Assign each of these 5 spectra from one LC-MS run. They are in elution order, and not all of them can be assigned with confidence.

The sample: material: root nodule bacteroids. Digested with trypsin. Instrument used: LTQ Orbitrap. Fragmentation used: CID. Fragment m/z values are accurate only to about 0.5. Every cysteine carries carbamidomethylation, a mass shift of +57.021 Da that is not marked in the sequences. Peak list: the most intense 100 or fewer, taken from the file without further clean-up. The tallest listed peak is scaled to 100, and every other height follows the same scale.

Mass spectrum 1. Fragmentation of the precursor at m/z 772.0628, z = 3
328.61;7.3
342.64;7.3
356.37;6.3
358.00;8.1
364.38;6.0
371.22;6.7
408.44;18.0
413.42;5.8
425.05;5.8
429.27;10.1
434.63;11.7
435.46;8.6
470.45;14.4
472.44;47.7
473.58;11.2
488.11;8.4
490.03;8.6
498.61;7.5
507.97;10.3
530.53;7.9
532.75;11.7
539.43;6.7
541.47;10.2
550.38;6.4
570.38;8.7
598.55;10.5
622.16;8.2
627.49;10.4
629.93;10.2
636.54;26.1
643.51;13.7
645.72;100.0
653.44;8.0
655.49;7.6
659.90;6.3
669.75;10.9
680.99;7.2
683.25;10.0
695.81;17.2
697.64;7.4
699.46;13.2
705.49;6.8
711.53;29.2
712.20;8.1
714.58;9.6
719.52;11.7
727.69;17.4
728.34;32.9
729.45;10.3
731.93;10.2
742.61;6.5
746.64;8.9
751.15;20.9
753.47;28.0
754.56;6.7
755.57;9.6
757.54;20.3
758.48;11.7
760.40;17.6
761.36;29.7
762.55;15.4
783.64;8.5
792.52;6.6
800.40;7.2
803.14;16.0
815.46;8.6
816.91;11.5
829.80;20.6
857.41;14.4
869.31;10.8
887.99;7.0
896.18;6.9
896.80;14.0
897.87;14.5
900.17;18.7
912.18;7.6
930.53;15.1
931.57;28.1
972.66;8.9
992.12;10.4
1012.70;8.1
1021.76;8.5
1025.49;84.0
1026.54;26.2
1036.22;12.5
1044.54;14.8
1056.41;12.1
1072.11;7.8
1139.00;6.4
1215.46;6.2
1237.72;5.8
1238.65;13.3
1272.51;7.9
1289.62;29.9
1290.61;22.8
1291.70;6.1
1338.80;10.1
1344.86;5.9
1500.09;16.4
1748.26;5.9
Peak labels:
y6: 714.58
y6^2: 358.00
y7: 815.46
y7^2: 408.44
y8: 930.53
y9^2: 539.43
y11: 1289.62
y11^2: 645.72
y18^3: 629.93
b5: 541.47
b6: 598.55
b7: 711.53
b7^2: 356.37
b11: 1025.49
b13: 1237.72
y3-17: 371.22
a6: 570.38
b11 M+1: 1026.54
y11 M+1: 1290.61
Assignment: GRDVIGLGAGEPDFDTPDNIKK
ID confidence: probable
Precursor error: +2.8 ppm
Intensity explained: 30%
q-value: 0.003

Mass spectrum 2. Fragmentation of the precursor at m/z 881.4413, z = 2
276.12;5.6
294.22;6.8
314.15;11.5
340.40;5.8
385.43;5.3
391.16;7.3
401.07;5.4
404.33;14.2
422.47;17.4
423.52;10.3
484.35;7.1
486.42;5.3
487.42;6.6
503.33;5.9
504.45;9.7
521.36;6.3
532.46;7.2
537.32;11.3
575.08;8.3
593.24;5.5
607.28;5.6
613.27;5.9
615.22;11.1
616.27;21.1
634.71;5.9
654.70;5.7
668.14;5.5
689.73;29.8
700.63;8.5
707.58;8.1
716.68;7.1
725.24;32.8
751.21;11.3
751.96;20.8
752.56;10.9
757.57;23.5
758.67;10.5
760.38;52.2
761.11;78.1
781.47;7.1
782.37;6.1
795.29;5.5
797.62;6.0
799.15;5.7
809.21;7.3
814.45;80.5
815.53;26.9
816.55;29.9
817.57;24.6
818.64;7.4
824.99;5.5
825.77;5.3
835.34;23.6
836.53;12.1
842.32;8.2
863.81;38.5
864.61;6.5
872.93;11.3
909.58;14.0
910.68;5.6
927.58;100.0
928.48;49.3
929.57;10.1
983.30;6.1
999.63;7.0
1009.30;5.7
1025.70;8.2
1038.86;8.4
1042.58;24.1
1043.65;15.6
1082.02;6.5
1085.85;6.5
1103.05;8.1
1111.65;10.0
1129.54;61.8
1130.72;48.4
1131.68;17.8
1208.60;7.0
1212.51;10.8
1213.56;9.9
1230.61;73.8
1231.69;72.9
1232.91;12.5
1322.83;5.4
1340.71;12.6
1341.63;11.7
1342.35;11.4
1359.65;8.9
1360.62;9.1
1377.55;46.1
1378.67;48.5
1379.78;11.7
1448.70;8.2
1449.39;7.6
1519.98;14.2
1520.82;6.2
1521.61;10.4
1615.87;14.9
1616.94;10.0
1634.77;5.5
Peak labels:
y2: 294.22
y3: 422.47
y4: 537.32
y5: 700.63
y6: 757.57
y7: 814.45
y8: 927.58
y9: 1042.58
y10: 1129.54
y11: 1230.61
y12: 1377.55
y13: 1448.70
y13^2: 725.24
y14: 1519.98
y14^2: 760.38
y15^2: 824.99
b3: 314.15
b4: 385.43
b5: 532.46
b8: 835.34
b13: 1340.71
b15: 1615.87
y2-18: 276.12
y3-18: 404.33
y8-18: 909.58
y10-18: 1111.65
y12-18: 1359.65
y12-17: 1360.62
b6-18: 615.22
a5: 504.45
y6 M+1: 758.67
y7 M+1: 815.53
b8 M+1: 836.53
y8-18 M+1: 910.68
y8 M+1: 928.48
y9 M+1: 1043.65
y10 M+1: 1130.72
b13 M+1: 1341.63
y12 M+1: 1378.67
y14 M+1: 1520.82
b15 M+1: 1616.94
Assignment: LEAAFTSDLGGYDKFK
ID confidence: confident
Precursor error: +3.4 ppm
Intensity explained: 58%
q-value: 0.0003
Organism: Rhizobium leguminosarum

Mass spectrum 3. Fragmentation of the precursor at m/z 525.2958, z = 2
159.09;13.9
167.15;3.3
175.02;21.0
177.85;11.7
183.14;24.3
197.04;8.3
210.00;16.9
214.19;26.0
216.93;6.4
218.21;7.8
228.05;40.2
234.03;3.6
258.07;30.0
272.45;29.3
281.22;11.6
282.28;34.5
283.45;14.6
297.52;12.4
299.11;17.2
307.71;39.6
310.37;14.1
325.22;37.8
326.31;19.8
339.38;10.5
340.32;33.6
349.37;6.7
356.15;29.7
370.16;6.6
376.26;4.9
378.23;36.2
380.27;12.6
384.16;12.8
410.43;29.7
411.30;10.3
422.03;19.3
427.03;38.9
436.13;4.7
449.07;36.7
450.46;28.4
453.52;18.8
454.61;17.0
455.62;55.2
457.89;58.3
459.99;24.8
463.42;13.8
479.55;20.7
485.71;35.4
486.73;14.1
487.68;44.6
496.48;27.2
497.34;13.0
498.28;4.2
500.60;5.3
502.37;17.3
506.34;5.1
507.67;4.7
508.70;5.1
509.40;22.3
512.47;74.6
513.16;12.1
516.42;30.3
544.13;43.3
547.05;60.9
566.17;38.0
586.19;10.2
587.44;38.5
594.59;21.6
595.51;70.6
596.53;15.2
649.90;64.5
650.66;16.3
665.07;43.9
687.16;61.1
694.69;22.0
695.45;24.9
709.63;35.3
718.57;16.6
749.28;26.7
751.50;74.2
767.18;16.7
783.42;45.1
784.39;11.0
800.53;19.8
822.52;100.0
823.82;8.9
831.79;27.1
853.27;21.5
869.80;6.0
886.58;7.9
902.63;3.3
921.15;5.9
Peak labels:
y5: 595.51
y6: 694.69
y7: 751.50
y7^2: 376.26
y8: 822.52
b2: 228.05
b3: 299.11
b4: 356.15
b6: 512.47
b3-18: 281.22
b3-17: 282.28
b4-17: 339.38
b9-17: 886.58
precursor-18^2: 516.42
y5 M+1: 596.53
Assignment: LNAGVGFLMK
ID confidence: unlikely

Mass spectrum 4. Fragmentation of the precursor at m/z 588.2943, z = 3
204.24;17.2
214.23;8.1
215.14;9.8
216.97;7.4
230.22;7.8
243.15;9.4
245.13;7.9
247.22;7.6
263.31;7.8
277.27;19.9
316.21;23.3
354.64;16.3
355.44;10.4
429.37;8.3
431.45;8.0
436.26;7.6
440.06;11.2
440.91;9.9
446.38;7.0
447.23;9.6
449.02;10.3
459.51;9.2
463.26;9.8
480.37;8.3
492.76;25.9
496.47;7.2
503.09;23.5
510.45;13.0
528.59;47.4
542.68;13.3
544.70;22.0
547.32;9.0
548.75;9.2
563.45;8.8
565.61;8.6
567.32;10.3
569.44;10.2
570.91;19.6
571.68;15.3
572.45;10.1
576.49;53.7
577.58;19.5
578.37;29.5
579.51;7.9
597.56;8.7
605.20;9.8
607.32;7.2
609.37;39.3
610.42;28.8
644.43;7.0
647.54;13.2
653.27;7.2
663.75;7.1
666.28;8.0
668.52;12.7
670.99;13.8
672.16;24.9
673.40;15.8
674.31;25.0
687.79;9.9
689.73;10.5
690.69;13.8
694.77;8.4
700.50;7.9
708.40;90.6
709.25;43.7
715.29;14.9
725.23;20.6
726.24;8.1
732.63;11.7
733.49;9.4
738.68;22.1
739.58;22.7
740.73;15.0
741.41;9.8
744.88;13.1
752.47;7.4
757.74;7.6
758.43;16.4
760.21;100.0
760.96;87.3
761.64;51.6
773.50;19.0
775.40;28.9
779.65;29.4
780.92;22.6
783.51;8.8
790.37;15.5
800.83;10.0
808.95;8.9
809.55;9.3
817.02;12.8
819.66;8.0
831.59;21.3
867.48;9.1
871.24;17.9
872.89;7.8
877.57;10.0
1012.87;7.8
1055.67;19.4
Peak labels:
y2: 204.24
y4: 480.37
y5: 609.37
y6: 708.40
y14^2: 760.21
b2: 245.13
b3: 316.21
b8^2: 436.26
b10: 1055.67
b10^2: 528.59
b15^2: 808.95
y6 M+1: 709.25
Assignment: MIAPSLEEIAVEM[+15.9949]EGK
ID confidence: confident
Precursor error: +4.6 ppm
Intensity explained: 24%
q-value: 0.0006

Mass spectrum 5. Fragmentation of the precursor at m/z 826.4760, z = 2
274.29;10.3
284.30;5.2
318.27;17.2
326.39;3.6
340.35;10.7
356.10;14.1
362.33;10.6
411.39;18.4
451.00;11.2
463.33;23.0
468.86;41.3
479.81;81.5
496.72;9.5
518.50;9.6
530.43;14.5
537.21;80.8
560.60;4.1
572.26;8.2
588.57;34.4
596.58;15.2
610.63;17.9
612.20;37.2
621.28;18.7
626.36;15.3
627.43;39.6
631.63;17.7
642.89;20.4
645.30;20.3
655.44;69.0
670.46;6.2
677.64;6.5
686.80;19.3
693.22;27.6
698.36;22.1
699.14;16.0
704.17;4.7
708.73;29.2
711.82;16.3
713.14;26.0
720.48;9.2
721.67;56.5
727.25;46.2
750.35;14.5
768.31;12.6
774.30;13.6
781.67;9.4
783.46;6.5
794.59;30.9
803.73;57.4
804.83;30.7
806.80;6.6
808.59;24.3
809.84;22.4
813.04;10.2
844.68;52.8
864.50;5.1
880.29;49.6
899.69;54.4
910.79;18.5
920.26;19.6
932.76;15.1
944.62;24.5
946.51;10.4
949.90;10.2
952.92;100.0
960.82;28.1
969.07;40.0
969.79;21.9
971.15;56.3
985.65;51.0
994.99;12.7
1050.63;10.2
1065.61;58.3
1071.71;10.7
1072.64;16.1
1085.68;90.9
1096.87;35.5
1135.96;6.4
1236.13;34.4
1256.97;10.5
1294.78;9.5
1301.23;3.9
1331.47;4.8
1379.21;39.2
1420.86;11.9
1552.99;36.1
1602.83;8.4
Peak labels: no assignments
Assignment: no peptide assigned